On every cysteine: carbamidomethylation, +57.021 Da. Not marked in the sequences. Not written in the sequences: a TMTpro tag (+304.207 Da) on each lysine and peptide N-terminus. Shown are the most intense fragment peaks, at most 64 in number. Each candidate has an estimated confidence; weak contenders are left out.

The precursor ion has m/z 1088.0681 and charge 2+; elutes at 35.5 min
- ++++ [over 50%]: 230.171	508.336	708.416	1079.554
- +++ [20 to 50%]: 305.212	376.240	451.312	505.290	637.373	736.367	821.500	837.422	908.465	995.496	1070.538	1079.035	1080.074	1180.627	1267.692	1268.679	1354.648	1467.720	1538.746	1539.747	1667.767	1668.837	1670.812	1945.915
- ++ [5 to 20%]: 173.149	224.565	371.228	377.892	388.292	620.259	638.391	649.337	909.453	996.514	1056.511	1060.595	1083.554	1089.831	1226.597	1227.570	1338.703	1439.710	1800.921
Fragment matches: 451.312: y1, 508.336: y2, 637.373: y3, 708.416: y4, 821.500: y5, 1180.627: y9, 1267.692: y10, 1338.703: y11, 1670.812: y15, 505.290: b2, 649.337: b4, 736.367: b5, 837.422: b6, 908.465: b7, 995.496: b8, 1226.597: b11, 1354.648: b12, 1467.720: b13, 1538.746: b14, 1667.767: b15, 1439.710: a13, 1079.554: prec-NH3²⁺, 305.212: cleaved tag, 1539.747: b14 iso1
Candidates: {"AEGSSTASSGSQLAEGK": "99%"}
Chemical formula: C77[13C]14H153N21[15N]4O35; Calculated monoisotopic mass: 2174.1312 Da; Mass error: -4.4 ppm; Share of listed intensity explained: 62%; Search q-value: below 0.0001; Neutral mass: 2174.122 Da; Order not shown by the fragments: A1-E2, G3-S4, S9-S11

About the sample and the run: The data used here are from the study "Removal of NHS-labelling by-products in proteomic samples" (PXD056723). Species in the dataset: Homo sapiens and Bos taurus. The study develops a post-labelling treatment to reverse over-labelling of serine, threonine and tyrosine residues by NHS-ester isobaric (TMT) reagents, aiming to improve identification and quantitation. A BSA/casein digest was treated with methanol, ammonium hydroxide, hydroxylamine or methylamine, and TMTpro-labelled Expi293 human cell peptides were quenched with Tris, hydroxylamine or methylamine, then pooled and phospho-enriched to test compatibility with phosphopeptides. Tryptic digests labelled with TMTpro, quenched/treated with Tris, hydroxylamine or methylamine (or methanol, ammonium hydroxide for protein mix, 3 h); channels pooled and phosphopeptides enriched with magnetic Zr IMAC beads; LC-MS/MS on Orbitrap Ascend. Conditions of this sample: strain: Expi293; material: cell line tryptic peptides; treatment: Tris quench. The peptides come from proteins digested with trypsin. Fragment spectra were generated by HCD and measured on Orbitrap Ascend.